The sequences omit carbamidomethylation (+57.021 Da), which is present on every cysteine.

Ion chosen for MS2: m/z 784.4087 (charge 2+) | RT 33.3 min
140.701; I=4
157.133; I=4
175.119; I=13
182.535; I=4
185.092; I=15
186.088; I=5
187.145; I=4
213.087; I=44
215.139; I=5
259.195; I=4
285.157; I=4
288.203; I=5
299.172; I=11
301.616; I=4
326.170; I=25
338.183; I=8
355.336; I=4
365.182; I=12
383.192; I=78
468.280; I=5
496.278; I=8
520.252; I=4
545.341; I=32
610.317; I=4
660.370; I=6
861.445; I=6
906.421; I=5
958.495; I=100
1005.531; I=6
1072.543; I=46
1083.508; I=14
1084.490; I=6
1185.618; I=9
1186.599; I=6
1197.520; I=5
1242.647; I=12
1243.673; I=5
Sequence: [Delta:H(2)C(2)]-ADLGLNPSNDGTVIR
Reliability: 85%
Mods: an acetaldehyde adduct on the N-terminus; Monoisotopic mass: 1566.8002 Da; Matched intensity: 80%; Bonds covered: 10 of 14; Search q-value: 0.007; Neutral mass: 1566.803 Da; Residues the ladder does not order: A1-D2, S8-N9, G11-V13
Peak labels:
y9 958.495
b4 383.192
y10 1072.543
b2 213.087
y5 545.341
b3 326.170
a2 185.092
y1 175.119
y12 1242.647
b4-H2O 365.182
y11 1185.618
b5 496.278
y6 660.370
y8 861.445
a5 468.280
y2 288.203
internal GLN 285.157
b6 610.317

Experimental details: Protease: trypsin. Measured on Q Exactive HF (HCD).